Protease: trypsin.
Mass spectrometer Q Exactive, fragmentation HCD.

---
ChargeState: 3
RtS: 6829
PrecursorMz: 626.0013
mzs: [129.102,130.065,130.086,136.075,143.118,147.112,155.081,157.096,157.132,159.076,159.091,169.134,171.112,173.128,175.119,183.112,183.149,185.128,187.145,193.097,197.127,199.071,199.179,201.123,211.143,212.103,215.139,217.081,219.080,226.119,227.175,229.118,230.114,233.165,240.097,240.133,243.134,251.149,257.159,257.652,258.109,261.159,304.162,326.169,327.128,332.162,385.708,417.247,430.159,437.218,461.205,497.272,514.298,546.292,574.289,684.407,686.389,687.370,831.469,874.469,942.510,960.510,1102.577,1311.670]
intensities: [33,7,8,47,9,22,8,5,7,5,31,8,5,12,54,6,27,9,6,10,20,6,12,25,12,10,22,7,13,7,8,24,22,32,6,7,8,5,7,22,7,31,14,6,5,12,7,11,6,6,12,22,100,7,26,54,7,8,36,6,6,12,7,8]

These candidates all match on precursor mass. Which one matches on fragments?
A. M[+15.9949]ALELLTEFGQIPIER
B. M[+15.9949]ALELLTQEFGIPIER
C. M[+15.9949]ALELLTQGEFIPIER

B fits best.

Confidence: secure
Peak annotations: 155.081 b2-CH4SO, 175.119 y1, 219.080 b2, 257.652 y4²⁺, 304.162 y2, 332.162 b3, 417.247 y3, 461.205 b4, 497.272 y4-NH3, 514.298 y4, 546.292 a5, 574.289 b5, 684.407 y6, 687.370 b6, 831.469 y7, 942.510 y8-H2O, 960.510 y8